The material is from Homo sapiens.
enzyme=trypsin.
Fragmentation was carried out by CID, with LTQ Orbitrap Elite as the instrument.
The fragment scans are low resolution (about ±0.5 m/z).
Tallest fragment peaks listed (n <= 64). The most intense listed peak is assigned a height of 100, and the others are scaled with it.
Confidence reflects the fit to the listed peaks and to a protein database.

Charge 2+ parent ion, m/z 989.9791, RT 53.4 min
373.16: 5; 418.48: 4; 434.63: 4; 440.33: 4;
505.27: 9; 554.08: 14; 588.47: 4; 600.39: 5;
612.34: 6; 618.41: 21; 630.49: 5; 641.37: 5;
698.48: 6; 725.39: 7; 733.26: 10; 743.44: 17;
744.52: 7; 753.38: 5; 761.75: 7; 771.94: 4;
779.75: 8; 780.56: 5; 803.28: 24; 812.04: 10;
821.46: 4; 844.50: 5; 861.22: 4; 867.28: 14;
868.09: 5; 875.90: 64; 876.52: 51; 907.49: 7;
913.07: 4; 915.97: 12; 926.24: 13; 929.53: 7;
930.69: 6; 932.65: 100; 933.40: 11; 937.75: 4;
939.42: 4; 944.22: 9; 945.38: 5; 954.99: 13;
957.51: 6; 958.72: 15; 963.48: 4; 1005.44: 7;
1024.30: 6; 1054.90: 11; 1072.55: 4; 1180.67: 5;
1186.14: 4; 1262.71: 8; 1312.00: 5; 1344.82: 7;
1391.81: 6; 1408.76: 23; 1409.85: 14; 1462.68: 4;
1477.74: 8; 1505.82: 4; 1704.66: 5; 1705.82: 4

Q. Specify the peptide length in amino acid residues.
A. 16 residues in total.

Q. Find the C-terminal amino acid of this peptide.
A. That is lysine (K).

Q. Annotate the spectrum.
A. b5-NH3 = 554.08; y5 = 588.47; y14^2+ = 875.90; y7 = 907.49; y15^2+ = 932.65; b9 = 1072.55; y9 = 1180.67; y11 = 1408.76; y11 13C = 1409.85; y12-NH3 = 1505.82; b14 = 1704.66; b14 13C = 1705.82

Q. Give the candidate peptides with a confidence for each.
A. DIPMNPMC[Carbamidomethyl]IYRSPEKK (99%)

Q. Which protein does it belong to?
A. Antithrombin-III (SERPINC1, P01008), residues 46 to 61.